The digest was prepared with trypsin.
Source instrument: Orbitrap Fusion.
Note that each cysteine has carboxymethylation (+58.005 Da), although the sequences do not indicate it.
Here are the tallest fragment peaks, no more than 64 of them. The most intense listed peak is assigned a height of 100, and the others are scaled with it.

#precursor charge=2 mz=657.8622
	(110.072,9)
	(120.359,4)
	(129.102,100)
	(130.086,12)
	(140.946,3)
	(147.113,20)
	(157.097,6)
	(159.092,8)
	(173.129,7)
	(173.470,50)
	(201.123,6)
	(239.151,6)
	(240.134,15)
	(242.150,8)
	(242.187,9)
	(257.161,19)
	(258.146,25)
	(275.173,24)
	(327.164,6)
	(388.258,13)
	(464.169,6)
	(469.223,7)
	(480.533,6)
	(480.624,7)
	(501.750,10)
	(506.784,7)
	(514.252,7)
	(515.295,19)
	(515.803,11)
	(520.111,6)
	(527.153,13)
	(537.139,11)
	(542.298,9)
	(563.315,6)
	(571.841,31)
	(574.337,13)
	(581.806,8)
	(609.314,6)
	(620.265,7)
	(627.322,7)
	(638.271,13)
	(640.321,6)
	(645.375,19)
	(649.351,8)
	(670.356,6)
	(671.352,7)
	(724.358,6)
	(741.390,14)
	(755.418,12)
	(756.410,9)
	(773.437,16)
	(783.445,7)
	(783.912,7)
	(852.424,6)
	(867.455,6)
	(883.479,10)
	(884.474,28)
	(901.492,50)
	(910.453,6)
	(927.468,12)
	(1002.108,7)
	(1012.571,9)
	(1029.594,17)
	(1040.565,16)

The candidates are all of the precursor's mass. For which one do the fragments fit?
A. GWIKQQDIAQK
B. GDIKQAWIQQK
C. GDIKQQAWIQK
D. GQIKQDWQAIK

(C)
Matched b and y ions by option: 4 for A, 9 for B, 15 for C and 3 for D.

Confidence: 99%
Fragment assignments:
y1-H2O: 129.102
y1-NH3: 130.086
y1: 147.113
Imm-W: 159.092
internal IQ: 242.150
internal IK: 242.187
y2-H2O: 257.161
a3: 258.146
y2: 275.173
b6-NH3(2+): 327.164
y3: 388.258
y8-NH3(2+): 506.784
y8(2+): 515.295
b5: 542.298
y9(2+): 571.841
y4: 574.337
y5: 645.375
precursor-NH3(2+): 649.351
b6: 670.356
b7-NH3: 724.358
b7: 741.390
y6-NH3: 756.410
y6: 773.437
y7-NH3: 884.474
y7: 901.492
b8-NH3: 910.453
b8: 927.468
y8-NH3: 1012.571
y8: 1029.594
b9: 1040.565